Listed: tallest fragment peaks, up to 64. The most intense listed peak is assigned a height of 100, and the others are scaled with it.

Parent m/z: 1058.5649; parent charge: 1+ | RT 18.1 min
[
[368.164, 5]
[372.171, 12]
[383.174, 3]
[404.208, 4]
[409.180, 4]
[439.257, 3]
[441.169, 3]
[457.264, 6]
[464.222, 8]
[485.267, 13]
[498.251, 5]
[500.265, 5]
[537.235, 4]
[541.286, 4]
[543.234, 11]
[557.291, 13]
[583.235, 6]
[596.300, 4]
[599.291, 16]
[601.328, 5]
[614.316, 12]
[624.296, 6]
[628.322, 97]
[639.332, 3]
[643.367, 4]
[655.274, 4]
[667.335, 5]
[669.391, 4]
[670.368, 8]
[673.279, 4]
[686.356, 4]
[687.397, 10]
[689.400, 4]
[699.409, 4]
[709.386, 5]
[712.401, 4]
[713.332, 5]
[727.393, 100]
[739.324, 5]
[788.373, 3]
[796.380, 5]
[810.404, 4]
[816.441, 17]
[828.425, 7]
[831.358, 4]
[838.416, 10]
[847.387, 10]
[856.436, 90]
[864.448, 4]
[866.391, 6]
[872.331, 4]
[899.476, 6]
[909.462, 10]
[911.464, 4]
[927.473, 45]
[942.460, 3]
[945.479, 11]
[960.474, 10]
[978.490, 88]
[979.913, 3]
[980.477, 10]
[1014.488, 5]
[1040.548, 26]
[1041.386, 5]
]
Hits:
1) IEEKGAVEAL, 99%
Modifications: none; Calculated mass: 1057.5655 Da; Bonds covered: 9 of 9; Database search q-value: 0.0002; Protein: Nucleolar RNA helicase 2 (DDX21, Q9NR30); Residues: 602-611; Measured neutral mass: 1057.558 Da; Order not fixed by the main ion series: none
Labelled peaks: b7 (727.393), b6 (628.322), b8 (856.436), b9 (927.473), p-H2O (1040.548), y8 (816.441), b5 (557.291), b3 (372.171), y9 (945.479), b9-H2O (909.462), b8-H2O (838.416), y7 (687.397), y7-NH3 (670.368), a9 (899.476), b4 (500.265), b7-H2O (709.386), y6-H2O (541.286), y7-H2O (669.391)

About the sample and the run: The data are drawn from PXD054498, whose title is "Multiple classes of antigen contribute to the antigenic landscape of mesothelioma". Sample organism: Homo sapiens. The workflow contained no protease digestion step. What were the spectra measured on? Bruker Daltonics timsTOF series.